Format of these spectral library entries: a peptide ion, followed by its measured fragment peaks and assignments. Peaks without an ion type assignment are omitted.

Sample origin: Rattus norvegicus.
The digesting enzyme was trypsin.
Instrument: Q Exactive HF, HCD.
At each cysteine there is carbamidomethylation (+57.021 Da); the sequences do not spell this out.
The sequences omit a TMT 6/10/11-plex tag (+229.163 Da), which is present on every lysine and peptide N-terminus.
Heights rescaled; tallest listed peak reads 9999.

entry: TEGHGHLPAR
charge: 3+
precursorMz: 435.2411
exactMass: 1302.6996
m/z;Intensity;Annotation
110.072;9999;imm(H)
112.087;925;imm(R-NH3)
158.092;970;y1-NH3
167.093;879;int GH-CO
175.119;5600;y1
195.088;923;int GH
223.156;443;int HL-CO
230.171;3069;whole tag
251.152;590;int HL
297.180;425;y5²⁺
327.674;459;b4²⁺
331.218;511;b1
343.209;3745;y3
424.715;672;b6²⁺
429.238;797;prec-H2O³⁺
456.291;1756;y4
517.281;1443;b3
593.355;606;y5
626.346;447;a4
650.368;637;y6
654.340;761;b4
711.355;1985;b5
Match confidence: 99%

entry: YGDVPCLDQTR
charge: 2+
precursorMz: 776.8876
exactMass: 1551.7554
m/z;Intensity;Annotation
101.071;395;imm(Q)
112.087;547;imm(R-NH3)
158.092;644;y1-NH3
175.119;4193;y1
230.171;8777;whole tag
259.139;438;y2-NH3
276.167;389;y2
365.238;873;a1
387.203;411;y3-NH3
393.234;1555;b1
404.226;6475;y3
450.253;572;b2
486.200;628;int PCLD
565.283;9999;b3
664.352;3919;b4
872.397;376;y7-NH3
889.422;3212;y7
921.436;873;b6
988.490;5425;y8
1034.515;540;b7
1103.516;436;y9
1149.547;2672;b8
1160.542;1473;y10
1277.598;377;b9
1378.646;621;b10
Match confidence: 99%

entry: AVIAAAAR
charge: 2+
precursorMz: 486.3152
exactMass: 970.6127
m/z;Intensity;Annotation
112.088;1492;imm(R-NH3)
158.093;2513;y1-NH3
175.119;9031;y1
229.131;1218;y2-NH3
230.171;9999;whole tag
273.213;1184;a1
300.168;531;y3-NH3
301.208;1975;b1
388.237;560;y4
400.278;2091;b2
459.272;2101;y5
572.352;1141;y6
584.401;1940;b4
655.436;2788;b5
671.419;1389;y7
726.474;2268;b6
797.517;948;b7
Match confidence: 99%

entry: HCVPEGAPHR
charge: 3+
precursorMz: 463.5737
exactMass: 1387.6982
m/z;Intensity;Annotation
110.072;9711;imm(H)
112.087;1174;imm(R-NH3)
133.043;3392;imm(C(cam))
158.092;1175;y1-NH3
175.119;8005;y1
205.118;586;y3²⁺
230.171;7559;whole tag
264.134;4996;b2²⁺
284.124;1178;int PEG
313.668;833;b3²⁺
339.235;766;a1
367.229;5287;b1
382.194;3326;y7²⁺
392.204;1380;y3-NH3
409.232;3105;y3
499.267;1507;a2
527.259;8834;b2
537.290;7237;y5
598.331;2030;a3
626.331;5705;b3
648.321;867;y6-H2O
666.333;4081;y6
746.366;657;y7-NH3
763.386;9999;y7
Match confidence: 99%